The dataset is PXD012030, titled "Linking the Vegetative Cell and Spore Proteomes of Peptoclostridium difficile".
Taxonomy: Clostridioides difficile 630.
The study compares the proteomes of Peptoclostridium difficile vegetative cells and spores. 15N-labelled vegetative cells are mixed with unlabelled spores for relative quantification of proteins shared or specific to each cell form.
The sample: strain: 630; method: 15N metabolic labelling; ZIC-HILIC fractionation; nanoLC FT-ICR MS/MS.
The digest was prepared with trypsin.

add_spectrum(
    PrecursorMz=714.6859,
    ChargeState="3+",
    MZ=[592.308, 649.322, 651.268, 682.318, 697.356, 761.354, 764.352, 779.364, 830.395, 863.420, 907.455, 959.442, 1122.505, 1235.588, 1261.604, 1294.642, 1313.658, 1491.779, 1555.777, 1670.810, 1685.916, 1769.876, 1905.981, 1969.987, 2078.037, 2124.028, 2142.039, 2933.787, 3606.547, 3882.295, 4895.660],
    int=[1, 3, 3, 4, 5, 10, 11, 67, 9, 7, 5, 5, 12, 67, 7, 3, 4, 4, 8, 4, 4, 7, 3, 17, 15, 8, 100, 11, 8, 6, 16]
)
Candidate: GDTVVDKDEYIKPGTTM[Oxidation]EK
Estimated confidence: high, 98%
PTMs: oxidation on M17; Theoretical neutral mass: 2141.0198 Da; Error: +7.5 ppm; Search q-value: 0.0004; Source protein: Acetyl-CoA acetyltransferase (thlA, Q18AR0); Protein's organism: Clostridioides difficile
Fragment ions:
prec 2142.039
b11 1235.588
y7 779.364
y17 1969.987
b10 1122.505
y7-H2O 761.354
b8 830.395
y13 1555.777
y15 1769.876
y8 907.455
b7-H2O 697.356
b9 959.442
y14 1670.810
y6 682.318
y13-CH4SO 1491.779
y11-H2O 1294.642
y10^2+ 592.308